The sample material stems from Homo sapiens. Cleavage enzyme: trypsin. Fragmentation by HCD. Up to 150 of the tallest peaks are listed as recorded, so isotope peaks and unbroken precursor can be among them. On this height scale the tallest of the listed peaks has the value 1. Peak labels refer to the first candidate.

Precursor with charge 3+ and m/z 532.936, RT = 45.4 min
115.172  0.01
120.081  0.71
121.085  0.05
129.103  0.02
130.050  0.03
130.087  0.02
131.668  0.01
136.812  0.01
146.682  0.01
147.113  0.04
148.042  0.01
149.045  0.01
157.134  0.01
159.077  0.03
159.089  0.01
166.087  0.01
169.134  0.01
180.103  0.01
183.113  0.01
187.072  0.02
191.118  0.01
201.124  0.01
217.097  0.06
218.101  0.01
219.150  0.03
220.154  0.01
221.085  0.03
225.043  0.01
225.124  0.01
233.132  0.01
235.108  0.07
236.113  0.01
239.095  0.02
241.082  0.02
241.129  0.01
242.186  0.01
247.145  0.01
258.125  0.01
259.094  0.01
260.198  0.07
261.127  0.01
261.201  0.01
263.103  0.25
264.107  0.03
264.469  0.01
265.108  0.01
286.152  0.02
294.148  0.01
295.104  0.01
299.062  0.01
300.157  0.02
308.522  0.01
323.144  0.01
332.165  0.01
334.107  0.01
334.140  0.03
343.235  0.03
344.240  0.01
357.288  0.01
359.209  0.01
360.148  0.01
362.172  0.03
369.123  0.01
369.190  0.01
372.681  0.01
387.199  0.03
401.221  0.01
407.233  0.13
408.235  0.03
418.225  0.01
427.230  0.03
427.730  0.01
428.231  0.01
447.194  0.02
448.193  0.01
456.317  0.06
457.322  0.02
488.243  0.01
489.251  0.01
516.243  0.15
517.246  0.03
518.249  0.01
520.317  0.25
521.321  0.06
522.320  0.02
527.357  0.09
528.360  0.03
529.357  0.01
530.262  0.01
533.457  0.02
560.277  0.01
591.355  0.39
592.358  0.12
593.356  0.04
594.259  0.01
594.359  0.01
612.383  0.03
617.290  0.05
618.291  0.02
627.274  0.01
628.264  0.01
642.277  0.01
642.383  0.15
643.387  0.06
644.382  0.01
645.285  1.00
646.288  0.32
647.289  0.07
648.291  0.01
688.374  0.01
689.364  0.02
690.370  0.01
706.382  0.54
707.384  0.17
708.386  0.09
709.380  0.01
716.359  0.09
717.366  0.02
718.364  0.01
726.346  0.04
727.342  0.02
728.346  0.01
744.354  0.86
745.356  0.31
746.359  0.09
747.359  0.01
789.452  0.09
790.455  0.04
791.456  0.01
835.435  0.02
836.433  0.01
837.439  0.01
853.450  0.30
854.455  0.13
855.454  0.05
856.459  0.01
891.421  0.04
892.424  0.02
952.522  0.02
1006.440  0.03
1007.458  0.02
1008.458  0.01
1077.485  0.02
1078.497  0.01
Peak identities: y1 +K (147.113), y2 +L (260.198), y3 +M(+15.99) (407.233), y4 +L (520.317), y5 +A (591.355), y6 +D (706.382), y7 +F (853.450), y7++ (427.230), y8 +V (952.522), b2 +RE (286.152), b3 +T (387.199), b4 +E (516.243), b5 +E (645.285), b5++ (323.144), b6 +V (744.354), b6++ (372.681), b7 +F (891.421), b9 +DA (1077.485), y1-H2O (129.103), y1-NH3 (130.087), y2-H2O (242.186), y3-CH4SO (343.235), y4-CH4SO (456.317), y5-CH4SO (527.357), y6-CH4SO (642.383), y6-H2O (688.374), y7-CH4SO (789.452), y7-H2O (835.435), y7-H2O++ (418.225), b3-H2O (369.190), b5-H2O (627.274), b5-NH3 (628.264), b6-H2O (726.346), a4 (488.243), a5 (617.290), a6 (716.359), internal DA-CO (159.077), internal DA (187.072), internal VF-CO (219.150), internal LM(+15.99)-CO (233.132), internal FD-CO (235.108), internal EE-H2O (241.082), internal VF (247.145), internal EE (259.094), internal LM(+15.99) (261.127), internal FD (263.103), internal DAL (300.157), internal ALM(+15.99) (332.165), internal FDA (334.140), internal VFD (362.172), internal DALM(+15.99) (447.194), Imm-F (120.081), Imm-F isotope (121.085), internal VF-CO isotope (220.154), internal FD-CO isotope (236.113), y2 isotope (261.201), internal FD isotope (264.107), internal FD 2nd isotope (265.108), y3-CH4SO isotope (344.240), y3 isotope (408.235), y7++ isotope (427.730), y7++ 2nd isotope (428.231), y4-CH4SO isotope (457.322), a4 isotope (489.251), b4 isotope (517.246), b4 2nd isotope (518.249), y4 isotope (521.321), y4 2nd isotope (522.320), y5-CH4SO isotope (528.360), y5 isotope (592.358), y5 2nd isotope (593.356), y5 3rd isotope (594.359), a5 isotope (618.291), y6-CH4SO isotope (643.387), b5 isotope (646.288), b5 2nd isotope (647.289), b5 3rd isotope (648.291), y6 isotope (707.384), y6 2nd isotope (708.386), a6 isotope (717.366), a6 2nd isotope (718.364), b6 isotope (745.356), b6 2nd isotope (746.359), b6 3rd isotope (747.359), y7-CH4SO isotope (790.455), y7-CH4SO 2nd isotope (791.456), y7-H2O isotope (836.433), y7-H2O 2nd isotope (837.439), y7 isotope (854.455), y7 2nd isotope (855.454), y7 3rd isotope (856.459), b7 isotope (892.424), b9 isotope (1078.497)
Hits:
* RETEEVFDALM(+15.99)LK (0.99)
Calculated mass: 1595.7865 Da
Share of listed intensity explained: 94%
Bond coverage: 11 of 12
Species: Homo sapiens
Measured neutral mass: 1595.786 Da
Order not fixed by the main ion series: R1-E2